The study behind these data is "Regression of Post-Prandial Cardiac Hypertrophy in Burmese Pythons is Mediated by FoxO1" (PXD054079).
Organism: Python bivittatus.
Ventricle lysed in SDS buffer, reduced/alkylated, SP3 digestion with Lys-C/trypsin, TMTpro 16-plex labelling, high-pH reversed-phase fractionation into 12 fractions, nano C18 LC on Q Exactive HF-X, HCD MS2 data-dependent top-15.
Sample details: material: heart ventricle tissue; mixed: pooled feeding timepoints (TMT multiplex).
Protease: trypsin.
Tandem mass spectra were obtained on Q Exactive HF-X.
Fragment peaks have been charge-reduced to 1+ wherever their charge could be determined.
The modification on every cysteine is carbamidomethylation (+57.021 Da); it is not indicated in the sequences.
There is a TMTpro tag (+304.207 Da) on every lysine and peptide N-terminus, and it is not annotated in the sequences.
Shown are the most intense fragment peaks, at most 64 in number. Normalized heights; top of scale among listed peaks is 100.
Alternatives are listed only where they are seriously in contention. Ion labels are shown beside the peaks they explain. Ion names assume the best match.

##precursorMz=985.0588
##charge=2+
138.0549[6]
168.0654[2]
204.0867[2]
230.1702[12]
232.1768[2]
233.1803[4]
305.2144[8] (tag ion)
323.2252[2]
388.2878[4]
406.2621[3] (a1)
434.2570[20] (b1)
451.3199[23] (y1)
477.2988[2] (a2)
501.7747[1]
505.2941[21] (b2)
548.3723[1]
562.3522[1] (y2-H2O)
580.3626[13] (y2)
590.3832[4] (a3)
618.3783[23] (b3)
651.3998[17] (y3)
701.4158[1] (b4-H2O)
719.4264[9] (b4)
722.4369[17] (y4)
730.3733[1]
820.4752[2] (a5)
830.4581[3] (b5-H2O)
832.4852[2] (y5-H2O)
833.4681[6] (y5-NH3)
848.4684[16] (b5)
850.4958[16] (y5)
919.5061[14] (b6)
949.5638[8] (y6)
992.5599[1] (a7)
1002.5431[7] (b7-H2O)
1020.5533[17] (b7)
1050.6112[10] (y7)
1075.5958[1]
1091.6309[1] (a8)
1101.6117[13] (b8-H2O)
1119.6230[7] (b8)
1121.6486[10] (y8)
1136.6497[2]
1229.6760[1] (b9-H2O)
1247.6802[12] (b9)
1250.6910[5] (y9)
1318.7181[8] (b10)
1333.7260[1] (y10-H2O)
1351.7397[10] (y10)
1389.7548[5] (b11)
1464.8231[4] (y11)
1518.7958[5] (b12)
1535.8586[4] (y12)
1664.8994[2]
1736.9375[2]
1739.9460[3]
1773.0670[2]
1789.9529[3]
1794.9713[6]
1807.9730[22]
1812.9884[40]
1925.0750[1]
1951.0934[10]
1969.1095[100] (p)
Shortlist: {"EAITEATVQAAEK": "99%"}
Elemental formula: C73[13C]14H147N17[15N]4O29
Calculated monoisotopic mass: 1968.1025 Da
Error: +0.3 ppm
Intensity explained: 77%
Bond coverage: 12 of 12
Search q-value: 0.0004
Protein: Vacuolar protein sorting-associated protein 13A isoform X1 (VPS13A, A0A9F2R6T9)
Protein positions: 1187-1199
Protein's organism: Python bivittatus
Order not shown by the fragments: none